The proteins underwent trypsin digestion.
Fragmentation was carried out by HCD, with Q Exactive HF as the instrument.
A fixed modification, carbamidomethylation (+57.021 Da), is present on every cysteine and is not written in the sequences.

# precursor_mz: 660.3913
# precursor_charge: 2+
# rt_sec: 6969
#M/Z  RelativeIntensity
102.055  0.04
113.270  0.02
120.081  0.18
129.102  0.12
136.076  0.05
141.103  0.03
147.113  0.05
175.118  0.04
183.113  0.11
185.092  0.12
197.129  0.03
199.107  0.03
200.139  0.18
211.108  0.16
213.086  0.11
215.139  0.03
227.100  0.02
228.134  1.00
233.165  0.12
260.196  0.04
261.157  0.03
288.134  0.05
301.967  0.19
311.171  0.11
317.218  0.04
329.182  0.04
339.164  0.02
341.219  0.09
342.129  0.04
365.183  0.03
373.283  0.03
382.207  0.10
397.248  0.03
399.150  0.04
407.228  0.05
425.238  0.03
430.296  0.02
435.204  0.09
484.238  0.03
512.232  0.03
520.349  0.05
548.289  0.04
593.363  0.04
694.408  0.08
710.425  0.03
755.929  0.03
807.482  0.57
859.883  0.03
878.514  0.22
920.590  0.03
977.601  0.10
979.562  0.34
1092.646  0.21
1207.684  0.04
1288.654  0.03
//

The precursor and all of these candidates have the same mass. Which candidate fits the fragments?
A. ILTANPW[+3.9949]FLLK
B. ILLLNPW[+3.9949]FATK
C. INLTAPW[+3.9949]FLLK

Option: C; peptide: INLTAPW[+3.9949]FLLK. The matched b and y ions number 6 for A, 1 for B and 11 for C.

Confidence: fairly high, 90%
What each peak is: 147.11 y1, 260.20 y2, 373.28 y3, 520.35 y4, 710.43 y5, 807.48 y6, 878.51 y7, 979.56 y8, 1092.65 y9, 228.13 b2, 341.22 b3, 129.10 y1-18, 211.11 b2-17, 425.24 b4-17, 200.14 a2, 197.13 internal-LT-18, 215.14 internal-LT, 288.13 internal-PW[+3.9949], 311.17 internal-NLT-18, 329.18 internal-NLT, 435.20 internal-PW[+3.9949]F, 548.29 internal-PW[+3.9949]FL, 120.08 Imm-F